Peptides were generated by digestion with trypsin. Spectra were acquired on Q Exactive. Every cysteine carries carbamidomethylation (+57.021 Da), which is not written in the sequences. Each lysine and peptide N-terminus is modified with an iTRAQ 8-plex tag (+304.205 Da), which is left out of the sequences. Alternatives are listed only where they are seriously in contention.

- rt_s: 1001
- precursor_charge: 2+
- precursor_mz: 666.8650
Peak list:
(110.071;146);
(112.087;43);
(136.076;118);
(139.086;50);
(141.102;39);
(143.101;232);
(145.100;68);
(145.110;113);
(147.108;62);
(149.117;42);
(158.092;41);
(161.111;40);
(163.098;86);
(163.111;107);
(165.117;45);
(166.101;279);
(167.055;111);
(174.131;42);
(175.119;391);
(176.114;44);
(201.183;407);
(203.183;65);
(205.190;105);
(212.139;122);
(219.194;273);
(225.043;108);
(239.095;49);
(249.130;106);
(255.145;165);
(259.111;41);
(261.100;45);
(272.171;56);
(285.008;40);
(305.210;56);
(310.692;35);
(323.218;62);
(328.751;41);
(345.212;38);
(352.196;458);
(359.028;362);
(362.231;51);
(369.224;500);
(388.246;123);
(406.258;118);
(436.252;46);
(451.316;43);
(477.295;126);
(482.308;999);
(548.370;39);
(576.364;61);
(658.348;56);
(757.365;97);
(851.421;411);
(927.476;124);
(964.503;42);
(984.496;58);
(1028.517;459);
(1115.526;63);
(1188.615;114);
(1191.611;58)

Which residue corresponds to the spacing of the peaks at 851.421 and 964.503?
A gap of 113.082 fits leucine or isoleucine (L/I), residue mass 113.084.

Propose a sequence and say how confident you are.
TAVCDIPPR (0.99)

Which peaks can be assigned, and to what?
Imm-R-NH3: 112.087
y1-NH3: 158.092
y1: 175.119
y2-NH3: 255.145
y2: 272.171
cleaved tag: 305.210
y3-NH3: 352.196
y3: 369.224
b1: 406.258
b2: 477.295
y4: 482.308
a3: 548.370
b3: 576.364
precursor-NH3(2+): 658.348
y6: 757.365
b5: 851.421
y8: 927.476
b6: 964.503

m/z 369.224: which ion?
The ion y3 gives the peak at m/z 369.224; it corresponds to the last 3 residues (PPR), charge 1+.

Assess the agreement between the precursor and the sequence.
Since the calculated m/z is 666.8660, the error works out to -1.5 ppm.